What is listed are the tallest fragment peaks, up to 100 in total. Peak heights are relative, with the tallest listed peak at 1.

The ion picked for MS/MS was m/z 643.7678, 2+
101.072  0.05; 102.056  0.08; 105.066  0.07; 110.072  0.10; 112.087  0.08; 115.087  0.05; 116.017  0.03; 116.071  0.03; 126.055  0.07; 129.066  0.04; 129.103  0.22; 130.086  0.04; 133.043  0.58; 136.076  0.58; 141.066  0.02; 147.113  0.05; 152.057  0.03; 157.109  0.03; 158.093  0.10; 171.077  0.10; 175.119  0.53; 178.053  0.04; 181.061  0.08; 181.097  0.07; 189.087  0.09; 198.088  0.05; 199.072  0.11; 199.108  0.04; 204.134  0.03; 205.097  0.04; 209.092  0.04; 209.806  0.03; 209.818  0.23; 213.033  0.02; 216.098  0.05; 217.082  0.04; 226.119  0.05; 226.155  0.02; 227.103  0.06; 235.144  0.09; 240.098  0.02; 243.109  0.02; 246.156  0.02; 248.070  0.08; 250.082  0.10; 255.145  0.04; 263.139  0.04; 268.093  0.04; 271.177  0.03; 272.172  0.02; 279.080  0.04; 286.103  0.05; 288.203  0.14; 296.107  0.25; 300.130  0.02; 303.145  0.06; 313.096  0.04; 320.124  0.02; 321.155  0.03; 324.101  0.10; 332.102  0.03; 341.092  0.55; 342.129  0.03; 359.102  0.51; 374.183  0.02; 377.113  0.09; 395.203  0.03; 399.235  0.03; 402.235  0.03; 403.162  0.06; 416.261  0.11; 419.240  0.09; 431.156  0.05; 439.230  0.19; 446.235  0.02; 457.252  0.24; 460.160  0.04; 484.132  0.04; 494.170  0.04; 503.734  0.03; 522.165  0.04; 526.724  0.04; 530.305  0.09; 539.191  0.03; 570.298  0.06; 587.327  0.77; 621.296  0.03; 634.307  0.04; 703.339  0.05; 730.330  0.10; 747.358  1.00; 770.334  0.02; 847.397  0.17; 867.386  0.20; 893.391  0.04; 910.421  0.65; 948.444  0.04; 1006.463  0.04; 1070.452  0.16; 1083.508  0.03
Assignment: ESC(+57.02)YC(+57.02)GNQIR, confident, 99%
Chemical formula: C50H79N17O19S2 | Calculated monoisotopic mass: 1285.5180 Da | Precursor mass error: +2.4 ppm | Bonds covered: 8 of 9 | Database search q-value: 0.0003 | From protein: WSC domain-containing protein (BOX15_Mlig001771g1, A0A267GHV5) | Stretches of unproven order: E1-S2
What each peak is: 101.072 = immonium Q; 102.056 = a1+; 112.087 = immonium R-NH3; 133.043 = immonium C(cam); 136.076 = immonium Y; 157.109 = y1-H2O+; 158.093 = y1-NH3+; 175.119 = y1+; 189.087 = a2+; 199.072 = b2-H2O+; 217.082 = b2+; 243.109 = internal NQ; 248.070 = internal SC(+57.02); 271.177 = y2-NH3+; 288.203 = y2+; 296.107 = internal C(+57.02)Y-CO; 300.130 = internal GNQ; 324.101 = internal C(+57.02)Y; 332.102 = internal C(+57.02)GN; 359.102 = b3-H2O+; 374.183 = y6++; 377.113 = b3+; 399.235 = y3-NH3+; 416.261 = y3+; 460.160 = internal C(+57.02)GNQ; 484.132 = internal C(+57.02)YC(+57.02); 522.165 = b4-H2O+; 530.305 = y4+; 570.298 = y5-NH3+; 587.327 = y5+; 730.330 = y6-NH3+; 747.358 = y6+; 893.391 = y7-NH3+; 910.421 = y7+; 1070.452 = y8+

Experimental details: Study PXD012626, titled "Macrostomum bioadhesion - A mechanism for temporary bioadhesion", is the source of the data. The sample was sourced from Macrostomum lignano. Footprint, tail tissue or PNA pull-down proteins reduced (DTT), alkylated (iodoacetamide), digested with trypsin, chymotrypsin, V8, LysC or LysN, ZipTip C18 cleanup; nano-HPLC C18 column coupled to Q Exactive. Sample details: strain: DV1; material: tail tissue; extract: deglycosylated. Protease: trypsin. Acquisition: HCD on Q Exactive.